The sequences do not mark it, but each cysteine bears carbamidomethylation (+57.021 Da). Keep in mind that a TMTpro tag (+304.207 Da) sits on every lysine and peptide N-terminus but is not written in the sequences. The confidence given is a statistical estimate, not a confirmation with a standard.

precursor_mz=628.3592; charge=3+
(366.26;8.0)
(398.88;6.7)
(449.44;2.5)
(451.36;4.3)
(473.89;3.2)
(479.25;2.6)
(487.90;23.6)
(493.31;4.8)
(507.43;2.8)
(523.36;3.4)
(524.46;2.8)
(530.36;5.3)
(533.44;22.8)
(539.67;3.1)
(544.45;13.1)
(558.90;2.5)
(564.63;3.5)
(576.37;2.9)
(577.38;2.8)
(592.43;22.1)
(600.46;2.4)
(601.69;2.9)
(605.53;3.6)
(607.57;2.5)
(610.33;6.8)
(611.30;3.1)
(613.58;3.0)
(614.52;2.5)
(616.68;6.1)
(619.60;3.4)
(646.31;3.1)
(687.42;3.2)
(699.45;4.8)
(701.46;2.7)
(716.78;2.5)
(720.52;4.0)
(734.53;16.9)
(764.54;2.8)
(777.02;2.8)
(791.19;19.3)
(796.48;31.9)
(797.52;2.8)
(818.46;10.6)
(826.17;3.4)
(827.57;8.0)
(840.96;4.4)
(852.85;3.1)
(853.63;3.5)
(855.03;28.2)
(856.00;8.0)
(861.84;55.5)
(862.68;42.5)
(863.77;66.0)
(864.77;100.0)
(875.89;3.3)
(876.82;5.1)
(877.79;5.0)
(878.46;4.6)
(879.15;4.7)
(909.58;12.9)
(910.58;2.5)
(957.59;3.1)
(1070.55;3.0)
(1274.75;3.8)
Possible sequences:
#1 GMVPERLPPWLQR | 99%
Mods: only the fixed ones
Theoretical neutral mass: 1882.0572 Da
Explained intensity: 34%
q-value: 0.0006
Species: Homo sapiens
Explained peaks: [(487.90, "b6²⁺"), (493.31, "b2"), (533.44, "y8²⁺"), (544.45, "b7²⁺"), (592.43, "b3"), (646.31, "y10²⁺"), (699.45, "y5"), (734.53, "b10²⁺"), (791.19, "b11²⁺"), (796.48, "y6"), (797.52, "y6 13C"), (818.46, "b5"), (855.03, "b12²⁺"), (909.58, "y7"), (910.58, "y7 13C"), (957.59, "b6-NH3"), (1274.75, "y10-NH3")]

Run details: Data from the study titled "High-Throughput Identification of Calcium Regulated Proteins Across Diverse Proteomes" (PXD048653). The sample under study is from Homo sapiens. HEK293T lysate mixed with EGTA, CaCl2, MgCl2 or both, heated 42-62 °C, soluble fraction collected; reduced, alkylated, SP3 cleanup, LysC/trypsin digestion, TMTpro labelling, fractionation; Orbitrap Eclipse LC-MS/MS. The sample: strain: HEK293T; material: cell lysate, soluble fraction after heating; treatment: thermal gradient 42-62 °C (PISA); fraction: 2. Protease: trypsin. Fragmentation by CID; spectra measured on Orbitrap Eclipse. Fragments were measured at unit resolution, so match them within 0.5 m/z.